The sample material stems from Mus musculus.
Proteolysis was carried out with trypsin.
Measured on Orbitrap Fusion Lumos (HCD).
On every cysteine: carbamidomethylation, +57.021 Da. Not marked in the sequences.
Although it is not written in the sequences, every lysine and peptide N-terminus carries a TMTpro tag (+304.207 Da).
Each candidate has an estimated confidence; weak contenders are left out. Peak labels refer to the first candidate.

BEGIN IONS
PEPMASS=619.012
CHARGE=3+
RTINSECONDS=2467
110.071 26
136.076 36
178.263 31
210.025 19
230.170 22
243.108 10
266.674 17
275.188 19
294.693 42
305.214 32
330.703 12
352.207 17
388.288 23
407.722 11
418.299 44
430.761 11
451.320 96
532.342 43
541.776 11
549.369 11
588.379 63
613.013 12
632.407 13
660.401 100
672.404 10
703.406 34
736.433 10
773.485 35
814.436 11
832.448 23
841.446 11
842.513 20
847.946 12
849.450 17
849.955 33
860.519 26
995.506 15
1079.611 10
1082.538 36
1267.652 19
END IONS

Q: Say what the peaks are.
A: 451.320: y(1), 588.379: y(2), 294.693: y(2)++, 703.406: y(3), 352.207: y(3)++, 832.448: y(4), 995.506: y(5), 1082.538: y(6), 541.776: y(6)++, 418.299: b(1), 532.342: b(2), 660.401: b(3), 773.485: b(4), 860.519: b(5), 1267.652: b(8), 814.436: y(4)-H2O, 407.722: y(4)-H2O++, 842.513: b(5)-H2O, 632.407: a(3), 613.013: prec-H2O+++, 243.108: int NQ, 110.071: imm H, 136.076: imm Y, 305.214: intact tag

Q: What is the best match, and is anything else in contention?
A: LNQISYEDHK
Est. probability: 0.99

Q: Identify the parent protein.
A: Complement factor B (Cfb, P04186), residues 336 to 345 (other genes whose proteins hold it: 1).

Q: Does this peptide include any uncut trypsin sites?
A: No site was missed.

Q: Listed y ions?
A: y1, y2, y3, y4, y5 and y6.

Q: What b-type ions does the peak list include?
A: b1, b2, b3, b4, b5 and b8.